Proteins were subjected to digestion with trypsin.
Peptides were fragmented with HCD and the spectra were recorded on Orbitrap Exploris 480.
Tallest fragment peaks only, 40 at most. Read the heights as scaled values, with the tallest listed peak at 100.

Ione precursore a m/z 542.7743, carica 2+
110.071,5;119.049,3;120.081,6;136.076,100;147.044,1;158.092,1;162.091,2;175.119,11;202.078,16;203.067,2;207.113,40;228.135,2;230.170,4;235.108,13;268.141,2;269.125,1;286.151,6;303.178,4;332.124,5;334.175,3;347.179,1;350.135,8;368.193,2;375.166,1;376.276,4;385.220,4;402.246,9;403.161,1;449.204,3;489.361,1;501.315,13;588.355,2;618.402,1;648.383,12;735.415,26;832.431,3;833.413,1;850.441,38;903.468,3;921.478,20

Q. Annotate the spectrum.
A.
175.12	y1 +R
303.18	y2 +Q
402.25	y3 +V
501.32	y4 +V
648.38	y5 +F
735.42	y6 +S
850.44	y7 +D
921.48	y8 +A
235.11	b2 +YA
350.14	b3 +D
158.09	y1-NH3
286.15	y2-NH3
385.22	y3-NH3
832.43	y7-H2O
833.41	y7-NH3
903.47	y8-H2O
332.12	b3-H2O
207.11	a2
203.07	int DS
228.14	int VQ
334.18	int SFV
449.20	int DSFV
120.08	imm F
136.08	imm Y

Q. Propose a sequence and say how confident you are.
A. {"YADSFVVQR": "almost certain"}

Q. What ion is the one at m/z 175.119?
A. The peak at m/z 175.119 is the ion y1, which here means the last residue (R), charge 1+.